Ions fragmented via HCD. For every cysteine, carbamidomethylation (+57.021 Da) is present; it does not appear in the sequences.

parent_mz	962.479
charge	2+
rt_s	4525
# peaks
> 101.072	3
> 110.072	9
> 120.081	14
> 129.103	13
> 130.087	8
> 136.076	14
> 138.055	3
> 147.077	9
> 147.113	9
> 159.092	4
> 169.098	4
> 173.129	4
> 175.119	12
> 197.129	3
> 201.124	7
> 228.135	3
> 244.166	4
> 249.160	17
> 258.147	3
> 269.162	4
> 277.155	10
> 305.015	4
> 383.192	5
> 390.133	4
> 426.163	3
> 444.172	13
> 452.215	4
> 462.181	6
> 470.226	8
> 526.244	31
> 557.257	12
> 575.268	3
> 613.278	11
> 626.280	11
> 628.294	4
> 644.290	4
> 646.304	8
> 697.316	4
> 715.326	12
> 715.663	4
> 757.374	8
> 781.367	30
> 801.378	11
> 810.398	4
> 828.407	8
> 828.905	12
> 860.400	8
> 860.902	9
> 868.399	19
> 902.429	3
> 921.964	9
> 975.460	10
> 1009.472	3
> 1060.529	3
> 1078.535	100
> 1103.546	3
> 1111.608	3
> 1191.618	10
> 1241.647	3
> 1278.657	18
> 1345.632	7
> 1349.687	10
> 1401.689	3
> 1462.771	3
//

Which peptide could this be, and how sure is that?
1. SASSELASLPLSPASPCHL | 0.99

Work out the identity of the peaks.
110.072: imm H, 169.098: internal PA, 173.129: internal SL-CO, 201.124: internal SL, 269.162: y_2+, 444.172: b_5-H2O+, 462.181: b_5+, 526.244: y_4+, 557.257: b_6-H2O+, 575.268: b_6+, 613.278: y_5+, 628.294: b_7-H2O+, 646.304: b_7+, 715.326: b_8-H2O+, 781.367: y_7+, 828.407: b_9-H2O+, 868.399: y_8+, 1060.529: y_10-H2O+, 1078.535: y_10+, 1191.618: y_11+, 1278.657: y_12+, 1349.687: y_13+, 1462.771: y_14+

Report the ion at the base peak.
At m/z 1078.535 the ion is y_10+, which denotes the last 10 residues (PLSPASPCHL), charge 1+.

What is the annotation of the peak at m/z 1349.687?
The peak at m/z 1349.687 belongs to y_13+, i.e. the last 13 residues (ASLPLSPASPCHL), charge 1+.